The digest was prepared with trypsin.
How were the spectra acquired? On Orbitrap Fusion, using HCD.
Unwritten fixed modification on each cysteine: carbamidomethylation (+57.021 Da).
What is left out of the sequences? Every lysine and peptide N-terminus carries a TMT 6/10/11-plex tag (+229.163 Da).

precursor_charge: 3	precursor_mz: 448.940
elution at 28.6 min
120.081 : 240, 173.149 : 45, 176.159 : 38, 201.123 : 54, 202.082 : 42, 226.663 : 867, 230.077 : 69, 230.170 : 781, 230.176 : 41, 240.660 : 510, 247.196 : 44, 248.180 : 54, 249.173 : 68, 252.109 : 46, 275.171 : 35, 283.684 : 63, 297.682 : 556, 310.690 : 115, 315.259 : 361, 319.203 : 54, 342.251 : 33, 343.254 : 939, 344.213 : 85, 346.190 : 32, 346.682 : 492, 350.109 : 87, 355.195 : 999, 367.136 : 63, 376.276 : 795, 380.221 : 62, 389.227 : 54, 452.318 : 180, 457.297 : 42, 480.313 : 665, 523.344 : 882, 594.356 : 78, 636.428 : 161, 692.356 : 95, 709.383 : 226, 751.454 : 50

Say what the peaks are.
376.276: y(1) +K
523.344: y(2) +F
636.428: y(3) +L
751.454: y(4) +D
343.254: b(1) +L
480.313: b(2) +H
240.660: b(2)^2
594.356: b(3) +N
297.682: b(3)^2
709.383: b(4) +D
355.195: b(4)^2
692.356: b(4)-NH3
346.190: b(4)-H2O^2
346.682: b(4)-NH3^2
315.259: a(1)
452.318: a(2)
202.082: ND-CO internal
230.077: ND internal
252.109: HN internal
367.136: HND internal
120.081: imm(F)
230.170: tag ion

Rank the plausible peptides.
LHNDLFK
How sure: 0.99
Other candidates: none

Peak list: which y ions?
y1, y2, y3 and y4.

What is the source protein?
Zinc finger FYVE domain-containing protein 1 (Zfyve1, D4A3T4), residues 272 to 278.